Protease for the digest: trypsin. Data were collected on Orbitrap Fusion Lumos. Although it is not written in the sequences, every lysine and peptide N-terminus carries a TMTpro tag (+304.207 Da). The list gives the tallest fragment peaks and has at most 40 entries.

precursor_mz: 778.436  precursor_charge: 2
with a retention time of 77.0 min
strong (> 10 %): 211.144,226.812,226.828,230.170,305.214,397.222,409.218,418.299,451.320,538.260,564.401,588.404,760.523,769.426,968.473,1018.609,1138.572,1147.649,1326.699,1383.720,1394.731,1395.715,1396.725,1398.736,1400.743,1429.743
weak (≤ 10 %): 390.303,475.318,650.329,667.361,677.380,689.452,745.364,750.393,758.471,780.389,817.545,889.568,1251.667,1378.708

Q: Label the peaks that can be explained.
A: 409.218 y3 +YAR; 538.260 y4 +E; 780.389 y6 +LE; 968.473 y8 +TS; 1138.572 y10 +GI; 418.299 b1 +L; 475.318 b2 +G; 588.404 b3 +I; 689.452 b4 +T; 889.568 b6 +SL; 1018.609 b7 +E; 1147.649 b8 +E; 758.471 b5-H2O; 390.303 a1; 769.426 parent-H2O²⁺; 305.214 tag ion

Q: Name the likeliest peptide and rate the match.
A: LGITSLEEYAR [near certain]

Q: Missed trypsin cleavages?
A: It has none.

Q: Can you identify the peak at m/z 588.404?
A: That's b3 at m/z 588.404, in other words the first 3 residues (LGI), charge 1+.